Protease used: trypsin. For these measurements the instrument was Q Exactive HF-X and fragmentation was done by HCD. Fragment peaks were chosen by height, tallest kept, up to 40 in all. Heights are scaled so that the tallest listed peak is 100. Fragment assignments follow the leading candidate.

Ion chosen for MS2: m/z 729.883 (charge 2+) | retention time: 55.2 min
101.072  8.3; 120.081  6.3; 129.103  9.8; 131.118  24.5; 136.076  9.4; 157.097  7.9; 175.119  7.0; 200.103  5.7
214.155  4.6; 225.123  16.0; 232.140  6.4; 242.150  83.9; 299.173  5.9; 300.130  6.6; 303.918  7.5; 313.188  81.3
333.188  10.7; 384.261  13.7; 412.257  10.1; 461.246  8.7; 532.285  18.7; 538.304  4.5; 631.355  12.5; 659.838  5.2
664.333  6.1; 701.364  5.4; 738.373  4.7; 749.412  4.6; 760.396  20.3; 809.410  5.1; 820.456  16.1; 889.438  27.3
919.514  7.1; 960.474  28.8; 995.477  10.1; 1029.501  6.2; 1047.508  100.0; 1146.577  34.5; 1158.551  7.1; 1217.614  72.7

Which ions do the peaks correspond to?
y1 at 175.12, y2 at 232.14, y3 at 333.19, y4 at 461.25, y5 at 532.29, y6 at 631.36, y7 at 760.40, y8 at 889.44, y9 at 960.47, y10 at 1047.51, y11 at 1146.58, y12 at 1217.61, b2 at 242.15, b3 at 313.19, b4 at 412.26, y10-H2O at 1029.50, y13-H2O++ at 664.33, b2-NH3 at 225.12, a2 at 214.16, a4 at 384.26, internal-QA at 200.10, internal-QAV at 299.17, imm Q at 101.07

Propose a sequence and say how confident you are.
LQAVSAEEVAQTGR 99%

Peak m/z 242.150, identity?
mz=242.150; ion=b2; description=the first 2 residues (LQ), charge 1+

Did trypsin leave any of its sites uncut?
No, none.

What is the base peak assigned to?
Identity of m/z 1047.508: y10 - the last 10 residues (SAEEVAQTGR), charge 1+.